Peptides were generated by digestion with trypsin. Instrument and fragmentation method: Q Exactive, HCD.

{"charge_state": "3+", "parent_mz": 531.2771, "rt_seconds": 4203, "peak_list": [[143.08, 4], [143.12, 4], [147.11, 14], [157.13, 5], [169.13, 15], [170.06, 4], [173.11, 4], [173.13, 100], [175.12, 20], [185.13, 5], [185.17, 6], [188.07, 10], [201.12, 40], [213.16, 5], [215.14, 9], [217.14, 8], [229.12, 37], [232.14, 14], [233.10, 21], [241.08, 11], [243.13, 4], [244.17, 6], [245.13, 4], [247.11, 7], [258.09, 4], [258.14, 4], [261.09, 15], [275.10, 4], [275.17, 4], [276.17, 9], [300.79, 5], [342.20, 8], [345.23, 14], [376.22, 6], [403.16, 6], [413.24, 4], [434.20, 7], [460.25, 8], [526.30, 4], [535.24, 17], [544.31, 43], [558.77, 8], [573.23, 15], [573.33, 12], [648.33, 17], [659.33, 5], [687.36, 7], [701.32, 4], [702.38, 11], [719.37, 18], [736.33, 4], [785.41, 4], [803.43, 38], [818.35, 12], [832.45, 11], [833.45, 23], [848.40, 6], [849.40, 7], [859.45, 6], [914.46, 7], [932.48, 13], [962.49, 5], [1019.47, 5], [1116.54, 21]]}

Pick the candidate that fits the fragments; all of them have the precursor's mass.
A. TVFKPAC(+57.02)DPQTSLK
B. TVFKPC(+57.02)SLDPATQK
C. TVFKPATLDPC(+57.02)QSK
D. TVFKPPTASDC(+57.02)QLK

B. Compare the matched b and y ions: 6 for A, 11 for B, 6 for C and 6 for D.

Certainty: 99%
Marked peaks: 173.13 a2+, 544.31 y5+, 201.12 b2+, 1116.54 y10+, 573.23 internal PC(+57.02)SLD, 147.11 y1+, 573.33 b5+, 558.77 y10++, 376.22 y3+, 859.45 y8+, 1019.47 y9+, 659.33 y6+, 275.17 y2+, 258.14 y2-NH3+, 526.30 y5-H2O+
Likely also present: VELALTSDGR [z=2] - 175.12 y1+, 229.12 b2+, 232.14 y2+, 342.20 b3+, 413.24 b4+, 434.20 y4+, 535.24 y5+, 648.33 y6+, 719.37 y7+, 832.45 y8+